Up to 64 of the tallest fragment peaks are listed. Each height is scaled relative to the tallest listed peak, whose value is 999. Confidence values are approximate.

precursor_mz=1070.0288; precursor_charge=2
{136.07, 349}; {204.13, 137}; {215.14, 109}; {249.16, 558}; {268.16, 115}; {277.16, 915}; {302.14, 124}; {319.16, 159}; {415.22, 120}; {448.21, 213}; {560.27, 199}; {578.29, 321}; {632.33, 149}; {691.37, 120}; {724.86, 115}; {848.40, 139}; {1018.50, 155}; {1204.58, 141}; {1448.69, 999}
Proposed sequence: LYLTAEPFADGLSEAIEDGK [90%]
PTMs: none | Elemental formula: C96H147N21O34 | Calculated mass: 2138.0419 Da | Precursor mass error: +0.5 ppm | Matched intensity: 86% | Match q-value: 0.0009
Peak annotations: imm(Y) (136.07) | y2 (204.13) | a2 (249.16) | b2 (277.16) | y3-NH3 (302.14) | y3 (319.16) | int. LTAE (415.22) | y4 (448.21) | y6 (632.33) | b6 (691.37) | y14^2 (724.86) | y8 (848.40) | y10 (1018.50) | y12 (1204.58) | y14 (1448.69)

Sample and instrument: Virions purified by sucrose gradient, lysed in 0.5% SDS at 65°C, TCA precipitated, reduced with DTT, alkylated with iodoacetamide, trypsin digested; nanoLC-MS/MS on EASY-nLC 1200 with Q Exactive Plus, Mascot search. Sample details: organism: Medusavirus; material: purified virus particles; extract: whole virion proteins, tryptic digest; genome: AP018495. The digesting enzyme was trypsin. MS used: Q Exactive Plus.